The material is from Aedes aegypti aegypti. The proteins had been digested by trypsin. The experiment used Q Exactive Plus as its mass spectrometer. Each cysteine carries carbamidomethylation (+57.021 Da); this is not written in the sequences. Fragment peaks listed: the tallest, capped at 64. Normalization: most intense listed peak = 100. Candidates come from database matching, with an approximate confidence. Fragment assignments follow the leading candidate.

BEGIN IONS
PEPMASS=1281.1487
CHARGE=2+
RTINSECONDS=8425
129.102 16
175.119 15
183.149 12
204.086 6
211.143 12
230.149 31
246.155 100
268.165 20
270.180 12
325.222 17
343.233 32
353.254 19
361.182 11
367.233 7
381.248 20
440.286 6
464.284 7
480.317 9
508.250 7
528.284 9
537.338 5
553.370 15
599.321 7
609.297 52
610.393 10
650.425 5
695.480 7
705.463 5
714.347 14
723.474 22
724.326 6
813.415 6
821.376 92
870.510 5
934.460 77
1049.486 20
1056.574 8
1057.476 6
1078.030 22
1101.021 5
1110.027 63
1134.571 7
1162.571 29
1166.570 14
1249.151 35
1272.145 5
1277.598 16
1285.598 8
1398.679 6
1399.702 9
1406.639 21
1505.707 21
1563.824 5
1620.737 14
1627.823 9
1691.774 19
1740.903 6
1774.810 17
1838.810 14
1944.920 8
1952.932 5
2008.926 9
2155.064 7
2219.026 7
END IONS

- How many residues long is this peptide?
  Length: 23 residues.

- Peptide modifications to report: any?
  Yes. Modification(s): oxidation on M8.

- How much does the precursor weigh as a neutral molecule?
  The neutral mass is 2560.283 Da, from (m/z − 1.00728) × 2.

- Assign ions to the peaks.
  175.119 [y1+], 246.155 [y2+], 361.182 [y3+], 508.250 [y4+], 609.297 [y5+], 724.326 [y6+], 821.376 [y7+], 934.460 [y8+], 1049.486 [y9+], 1162.571 [y10+], 1277.598 [y11+], 1406.639 [y12+], 1505.707 [y13+], 1620.737 [y14+], 1691.774 [y15+], 1838.810 [y16+], 2008.926 [y18+], 1110.027 [y20++], 1166.570 [y21++], 230.149 [b2+], 343.233 [b3+], 440.286 [b4+], 553.370 [b5+], 610.393 [b6+], 723.474 [b7+], 870.510 [b8+], 1056.574 [b10+], 1399.702 [b13+], 1627.823 [b15+], 1740.903 [b16+], 1774.810 [y16-CH4SO+], 1944.920 [y18-CH4SO+], 1078.030 [y20-CH4SO++], 1101.021 [y20-H2O++], 1134.571 [y21-CH4SO++], 325.222 [b3-H2O+], 705.463 [b7-H2O+], 1563.824 [b15-CH4SO+], 695.480 [a7+], 1272.145 [precursor-H2O++], 183.149 [internal LP-CO], 211.143 [internal LP], 268.165 [internal PLG], 381.248 [internal LPLG], 528.284 [internal PLGIM(+15.99)], 599.321 [internal PLGIM(+15.99)A]

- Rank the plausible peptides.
  1. TKLPLGIM(+15.99)ADVEDLDLPDTFDAR (confident)

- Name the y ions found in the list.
  y1, y2, y3, y4, y5, y6, y7, y8, y9, y10, y11, y12, y13, y14, y15, y16, y18, y20 and y21.

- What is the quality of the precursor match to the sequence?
  The error is +3.8 ppm, given a calculated m/z of 1281.1438.

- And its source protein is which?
  AAEL007585-PA (AaeL_AAEL007585, Q171M0), residues 110 to 132 (shared; other genes: 3).